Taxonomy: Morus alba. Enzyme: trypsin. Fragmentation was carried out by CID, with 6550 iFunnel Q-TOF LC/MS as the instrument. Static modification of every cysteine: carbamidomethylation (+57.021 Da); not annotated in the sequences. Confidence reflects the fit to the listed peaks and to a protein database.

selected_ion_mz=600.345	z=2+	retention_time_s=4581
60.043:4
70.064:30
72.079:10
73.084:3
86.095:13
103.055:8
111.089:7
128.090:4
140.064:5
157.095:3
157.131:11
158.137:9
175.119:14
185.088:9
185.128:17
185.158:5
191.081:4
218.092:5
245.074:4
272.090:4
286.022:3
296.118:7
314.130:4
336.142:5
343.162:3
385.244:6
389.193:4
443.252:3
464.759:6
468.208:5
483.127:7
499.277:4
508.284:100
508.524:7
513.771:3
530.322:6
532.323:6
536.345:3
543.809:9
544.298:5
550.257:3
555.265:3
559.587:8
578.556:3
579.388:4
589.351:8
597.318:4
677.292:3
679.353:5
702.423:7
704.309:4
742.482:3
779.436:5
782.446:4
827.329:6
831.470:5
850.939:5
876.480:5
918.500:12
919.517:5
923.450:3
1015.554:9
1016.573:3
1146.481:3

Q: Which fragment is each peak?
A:
- P immonium, 70.064
- L/I immonium, 86.095
- a2, 157.131
- y1, 175.119
- b2, 185.128
- y9-18^2, 499.277
- y9^2, 508.284
- y4, 532.323
- y10^2, 543.809
- y5, 589.351
- int PSELGI, 597.318
- y6, 702.423
- y7, 831.470
- y8, 918.500
- y9, 1015.554

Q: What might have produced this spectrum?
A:
  IAPSELGILMR | confident

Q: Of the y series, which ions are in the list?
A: y1, y4, y5, y6, y7, y8, y9 and y10.

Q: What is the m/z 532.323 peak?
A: The peak at m/z 532.323 belongs to y4, i.e. the last 4 residues (ILMR), charge 1+.

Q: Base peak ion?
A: m/z 508.284 is y9^2: the last 9 residues (PSELGILMR), charge 2+.

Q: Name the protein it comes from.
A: Putative calcium-binding protein CML13 (L484_023229, W9RYP5, Morus notabilis), residues 28 to 38 (other genes whose proteins hold it: 1).